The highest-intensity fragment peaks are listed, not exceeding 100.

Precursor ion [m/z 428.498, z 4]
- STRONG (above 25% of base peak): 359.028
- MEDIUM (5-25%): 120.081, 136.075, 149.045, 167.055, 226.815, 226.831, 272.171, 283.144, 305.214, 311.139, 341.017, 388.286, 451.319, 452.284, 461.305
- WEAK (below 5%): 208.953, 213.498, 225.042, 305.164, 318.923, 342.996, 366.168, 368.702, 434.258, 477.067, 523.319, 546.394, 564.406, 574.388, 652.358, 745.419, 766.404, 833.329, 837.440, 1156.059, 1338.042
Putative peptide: [TMTpro]-FAENAYFIK[TMTpro], 99%
Share of listed intensity explained: 25%
Bond coverage: 7 of 8
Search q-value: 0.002
Neutral mass: 1709.963 Da
Identified fragments: 120.081 (imm. F), 136.075 (imm. Y), 305.214 (whole tag), 451.319 (y1), 452.284 (b1), 523.319 (b2), 546.394 (y2-H2O), 564.406 (y2), 652.358 (b3), 766.404 (b4), 837.440 (b5)

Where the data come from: Digestion protease: trypsin. Instrument for these spectra: Orbitrap Fusion Lumos.